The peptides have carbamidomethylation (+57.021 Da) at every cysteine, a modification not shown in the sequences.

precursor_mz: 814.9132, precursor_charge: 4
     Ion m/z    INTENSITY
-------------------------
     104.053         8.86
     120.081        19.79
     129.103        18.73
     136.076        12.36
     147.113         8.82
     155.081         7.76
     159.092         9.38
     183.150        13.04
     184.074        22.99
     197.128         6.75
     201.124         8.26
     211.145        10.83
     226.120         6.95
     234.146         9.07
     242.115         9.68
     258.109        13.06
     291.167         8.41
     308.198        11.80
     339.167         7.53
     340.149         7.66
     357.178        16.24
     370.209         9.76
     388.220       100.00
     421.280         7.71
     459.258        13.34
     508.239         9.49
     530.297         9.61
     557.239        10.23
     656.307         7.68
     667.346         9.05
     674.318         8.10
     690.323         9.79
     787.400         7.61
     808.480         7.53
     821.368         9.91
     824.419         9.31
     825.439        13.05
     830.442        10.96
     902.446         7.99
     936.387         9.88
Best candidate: QEVVSMIPPLLMDLRPGMTVLDMCAAPGSK (probable)
PTMs: only the fixed ones
Elemental formula: C140H238N36O42S5
Monoisotopic mass: 3255.6198 Da
Error: +1.2 ppm
Matched intensity: 74%
Backbone bonds with an ion: 14 of 29
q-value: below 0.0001
Taxon: Neurospora crassa
Observed mass: 3255.624 Da
Order taken from the database: Q1-E2, V4-M6, P8-D13, L14-L21
Peak assignments:
- 104.053: Imm-M
- 129.103: y(1)-H2O
- 147.113: y(1)
- 155.081: PG internal
- 183.150: IP-CO internal
- 201.124: TV internal
- 211.145: IP internal
- 226.120: APG internal
- 234.146: y(2)
- 242.115: PGS internal
- 258.109: b(2)
- 291.167: y(3)
- 308.198: IPP internal
- 339.167: b(3)-H2O
- 340.149: b(3)-NH3
- 357.178: b(3)
- 370.209: y(4)-H2O
- 388.220: y(4)
- 421.280: IPPL internal
- 459.258: y(5)
- 530.297: y(6)
- 656.307: b(6)-H2O
- 667.346: PPLLMD internal
- 674.318: b(6)
- 690.323: y(7)
- 787.400: b(7)
- 821.368: y(8)
- 902.446: y(17)++
- 936.387: y(9)

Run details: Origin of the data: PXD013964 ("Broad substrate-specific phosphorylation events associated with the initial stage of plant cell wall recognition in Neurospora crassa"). The sample comes from Neurospora crassa. Experimental condition: strain: FGSC 2489; genotype: wild type; medium: Vogel's salts, pre-grown on 2% sucrose; treatment: D-galacturonic acid + L-rhamnose; dose: 1 mM each; time: 2 minute. The protein sample was treated with trypsin for digestion. The spectra were recorded on Q Exactive.